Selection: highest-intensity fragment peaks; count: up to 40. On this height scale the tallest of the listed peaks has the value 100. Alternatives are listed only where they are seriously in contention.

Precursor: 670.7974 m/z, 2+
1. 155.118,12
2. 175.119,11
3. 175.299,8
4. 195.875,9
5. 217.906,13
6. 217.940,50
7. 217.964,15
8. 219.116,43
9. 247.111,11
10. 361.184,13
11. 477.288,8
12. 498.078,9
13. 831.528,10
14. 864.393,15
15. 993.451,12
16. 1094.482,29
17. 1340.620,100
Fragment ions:
y7	864.39
y8 +E	993.45
y9 +T	1094.48
b2 +M(ox)V	247.11
a2	219.12
Best candidate: M(ox)VTETEETQEK [0.90]
Chemical formula: C53H89N13O25S
Mass error: -0.8 ppm
Protein: Splicing regulator SDE2 (SDE2, Q6IQ49)
Residues: 312-322
Observed mass: 1339.580 Da

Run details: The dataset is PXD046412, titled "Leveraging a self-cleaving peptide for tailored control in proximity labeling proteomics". The sample derives from Homo sapiens. For digestion, trypsin was used. Instrument = Q Exactive HF. Where isotope peaks gave a fragment's charge, it was converted to its singly charged m/z.